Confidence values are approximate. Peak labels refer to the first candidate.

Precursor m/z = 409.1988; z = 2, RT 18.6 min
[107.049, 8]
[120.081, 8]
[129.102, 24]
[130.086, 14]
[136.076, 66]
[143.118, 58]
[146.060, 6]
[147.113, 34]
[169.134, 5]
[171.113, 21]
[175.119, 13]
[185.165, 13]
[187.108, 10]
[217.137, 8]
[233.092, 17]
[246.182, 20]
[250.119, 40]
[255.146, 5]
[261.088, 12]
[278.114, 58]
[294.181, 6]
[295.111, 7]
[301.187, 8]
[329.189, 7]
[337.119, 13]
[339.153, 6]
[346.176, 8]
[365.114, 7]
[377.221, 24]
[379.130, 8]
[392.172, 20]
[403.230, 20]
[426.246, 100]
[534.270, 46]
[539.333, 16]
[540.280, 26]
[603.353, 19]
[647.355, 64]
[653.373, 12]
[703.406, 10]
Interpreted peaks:
- y(1)-18, 129.10
- y(1)-17, 130.09
- imm. Y, 136.08
- y(1), 147.11
- y(2), 246.18
- a(3), 250.12
- b(3), 278.11
- y(3), 377.22
- y(4), 540.28
Proposed peptide: GGYYMVK
Confidence: fairly confident
Close rivals: nothing close
PTMs: none | Elemental formula: C38H56N8O10S | Theoretical neutral mass: 816.3840 Da | Precursor mass error: -1.2 ppm | Intensity explained: 35% | Backbone bonds with an ion: 4 of 6 | Protein match: YCII-related protein (Celly_1335, F0RHC1) | Location: 76-82 | Observed mass: 816.383 Da | Residues the ladder does not order: G1-Y3

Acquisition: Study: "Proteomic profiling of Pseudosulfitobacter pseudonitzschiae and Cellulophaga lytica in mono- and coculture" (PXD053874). The study's record names Cellulophaga lytica and Pseudosulfitobacter pseudonitzschiae. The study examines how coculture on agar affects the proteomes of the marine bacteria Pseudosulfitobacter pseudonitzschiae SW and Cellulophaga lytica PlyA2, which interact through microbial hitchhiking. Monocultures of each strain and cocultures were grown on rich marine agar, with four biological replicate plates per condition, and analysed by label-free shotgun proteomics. Sample details: material: cells from agar colonies; medium: RMAR agar (1.2% agar). Proteins were digested with trypsin. Instrument: Orbitrap Exploris 480, HCD.